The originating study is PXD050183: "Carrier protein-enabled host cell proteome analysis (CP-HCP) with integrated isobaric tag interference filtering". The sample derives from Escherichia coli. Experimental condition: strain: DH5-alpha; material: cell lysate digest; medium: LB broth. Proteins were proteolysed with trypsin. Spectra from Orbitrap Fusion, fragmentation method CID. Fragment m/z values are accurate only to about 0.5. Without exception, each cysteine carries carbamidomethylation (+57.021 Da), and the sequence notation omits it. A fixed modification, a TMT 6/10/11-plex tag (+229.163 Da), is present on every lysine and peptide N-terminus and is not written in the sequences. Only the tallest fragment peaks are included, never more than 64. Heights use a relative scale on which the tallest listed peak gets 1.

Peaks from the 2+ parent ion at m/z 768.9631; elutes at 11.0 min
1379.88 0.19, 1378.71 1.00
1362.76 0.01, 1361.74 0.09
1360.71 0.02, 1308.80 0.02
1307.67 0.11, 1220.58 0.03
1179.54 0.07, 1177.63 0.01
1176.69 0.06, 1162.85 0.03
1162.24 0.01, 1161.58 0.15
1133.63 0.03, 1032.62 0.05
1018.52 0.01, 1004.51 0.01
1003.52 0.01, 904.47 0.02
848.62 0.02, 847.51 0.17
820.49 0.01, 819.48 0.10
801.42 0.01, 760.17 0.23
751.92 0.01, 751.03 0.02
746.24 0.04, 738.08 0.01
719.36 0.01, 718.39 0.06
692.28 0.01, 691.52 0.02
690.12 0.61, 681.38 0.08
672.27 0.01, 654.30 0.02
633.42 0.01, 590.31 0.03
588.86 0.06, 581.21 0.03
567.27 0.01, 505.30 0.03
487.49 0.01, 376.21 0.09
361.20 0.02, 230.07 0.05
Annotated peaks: y1 +K (376.21), y2 +E (505.30), y6 (1176.69), y6(2+) (588.86), b1 +M (361.20), b2 +K (718.39), b3 +E (847.51), b4 +G (904.47), b5 +Q (1032.62), b6 +E (1161.58), b6(2+) (581.21), y5-H2O (801.42), a6 (1133.63), y5 or a3 (819.48), precursor-H2O(2+) (760.17), b2 isotope (719.36), b3 isotope (848.62), y6 isotope (1177.63)
Best match: MKEGQEK - almost certain, 99%
PTMs: only the fixed ones
Chemical formula: C58[13C]12H120N13[15N]3O19S
Calculated mass: 1535.8950 Da
Precursor mass error: +10.8 ppm
Explained intensity: 31%
Cleavages seen: 6 of 6
Taxon: Escherichia coli
Order taken from the database: none